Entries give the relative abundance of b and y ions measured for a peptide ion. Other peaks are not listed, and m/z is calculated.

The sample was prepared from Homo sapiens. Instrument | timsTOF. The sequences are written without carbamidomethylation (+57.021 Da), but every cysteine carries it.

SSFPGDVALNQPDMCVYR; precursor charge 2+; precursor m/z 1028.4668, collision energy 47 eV
<pre>
[322.140, 82] b3
[597.281, 55] y4
[690.309, 100] b7
[843.349, 59] y6
[940.402, 87] y7
[988.473, 34] b10
[1116.532, 57] b11
[1182.503, 84] y9
[1213.585, 27] b12
[1295.587, 57] y10
[1328.612, 44] b13
[1366.624, 77] y11
</pre>

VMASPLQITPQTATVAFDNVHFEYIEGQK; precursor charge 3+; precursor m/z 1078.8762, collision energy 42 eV
<pre>
[389.185, 60] b4
[599.322, 67] b6
[737.383, 74] y6
[840.465, 45] b8
[941.512, 64] b9
[1013.494, 63] y8
[1147.558, 70] y20++
[1150.553, 58] y9
[1198.082, 100] y21++
</pre>

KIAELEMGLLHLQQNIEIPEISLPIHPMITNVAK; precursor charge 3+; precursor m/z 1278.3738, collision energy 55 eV
<pre>
[610.845, 100] y11++
[738.916, 38] b13++
[873.486, 50] y8
[880.492, 58] y16++
[981.030, 31] b17++
[1037.572, 48] b18++
[1207.162, 46] b21++
[1250.678, 62] b22++
[1307.220, 59] b23++
</pre>

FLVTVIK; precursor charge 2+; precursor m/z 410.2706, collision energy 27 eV
<pre>
[260.197, 56] y2
[261.160, 15] b2
[359.265, 32] y3
[360.228, 17] b3
[460.313, 38] y4
[461.276, 9] b4
[559.381, 100] y5
[672.465, 34] y6
</pre>